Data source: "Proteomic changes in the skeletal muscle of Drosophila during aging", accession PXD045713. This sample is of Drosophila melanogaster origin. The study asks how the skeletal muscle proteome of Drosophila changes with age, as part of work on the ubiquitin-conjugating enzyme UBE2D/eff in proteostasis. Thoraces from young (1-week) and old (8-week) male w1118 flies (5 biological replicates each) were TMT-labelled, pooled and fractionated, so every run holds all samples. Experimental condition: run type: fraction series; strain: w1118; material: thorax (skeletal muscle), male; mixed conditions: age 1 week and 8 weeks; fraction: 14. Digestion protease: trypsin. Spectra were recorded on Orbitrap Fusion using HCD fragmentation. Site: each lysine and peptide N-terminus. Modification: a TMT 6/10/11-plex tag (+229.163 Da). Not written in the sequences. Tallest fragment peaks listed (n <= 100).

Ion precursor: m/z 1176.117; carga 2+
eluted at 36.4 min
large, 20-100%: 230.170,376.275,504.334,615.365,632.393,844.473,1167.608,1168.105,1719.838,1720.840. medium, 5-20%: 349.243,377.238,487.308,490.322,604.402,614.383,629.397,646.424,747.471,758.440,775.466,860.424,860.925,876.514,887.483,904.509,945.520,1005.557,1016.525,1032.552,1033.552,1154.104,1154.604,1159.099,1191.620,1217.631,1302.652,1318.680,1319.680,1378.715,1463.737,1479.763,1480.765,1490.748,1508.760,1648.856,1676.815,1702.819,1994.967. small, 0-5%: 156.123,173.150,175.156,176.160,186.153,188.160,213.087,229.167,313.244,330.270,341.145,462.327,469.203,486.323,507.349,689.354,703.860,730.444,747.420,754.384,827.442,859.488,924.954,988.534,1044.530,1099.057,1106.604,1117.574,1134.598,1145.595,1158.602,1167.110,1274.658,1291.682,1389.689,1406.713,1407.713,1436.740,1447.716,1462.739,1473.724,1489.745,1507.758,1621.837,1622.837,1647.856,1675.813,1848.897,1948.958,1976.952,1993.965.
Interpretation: FLREEETGQSTPDQQK - 0.99
Chemical formula: C95[13C]8H165N25[15N]2O35; Monoisotopic mass: 2350.2170 Da; Bond coverage: 15 of 15; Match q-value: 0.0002; Protein match: Z band alternatively spliced PDZ-motif protein 52, isoform P (Zasp52, G3JX25); Protein positions: 205-220; Species: Drosophila melanogaster; Stretches of unproven order: none
Peak labels:
213.087 internal PD
230.170 tag ion
341.145 internal PDQ
349.243 a1
376.275 y1
377.238 b1
462.327 a2
469.203 internal PDQQ
486.323 y2-H2O
487.308 y2-NH3
490.322 b2
504.334 y2
614.383 y3-H2O
615.365 y3-NH3
629.397 b3-NH3
632.393 y3
646.424 b3
703.860 b10 2+
747.420 y4
747.471 a4
754.384 b11 2+
758.440 b4-NH3
775.466 b4
827.442 y5-NH3
844.473 y5
860.424 b13 2+
860.925 b13 2+ isotope
876.514 a5
887.483 b5-NH3
904.509 b5
945.520 y6
1005.557 a6
1016.525 b6-NH3
1032.552 y7
1033.552 b6
1106.604 a7
1117.574 b7-NH3
1134.598 b7
1167.110 precursor-H2O 2+
1167.608 precursor-NH3 2+
1168.105 precursor-NH3 2+ isotope
1191.620 b8
1217.631 y9
1291.682 a9
1302.652 b9-NH3
1318.680 y10
1319.680 b9
1378.715 a10
1389.689 b10-NH3
1406.713 b10
1407.713 b10 isotope
1447.716 y11
1479.763 a11
1480.765 a11 isotope
1489.745 b11-H2O
1507.758 b11
1508.760 b11 isotope
1702.819 b13-NH3
1719.838 b13
1720.840 b13 isotope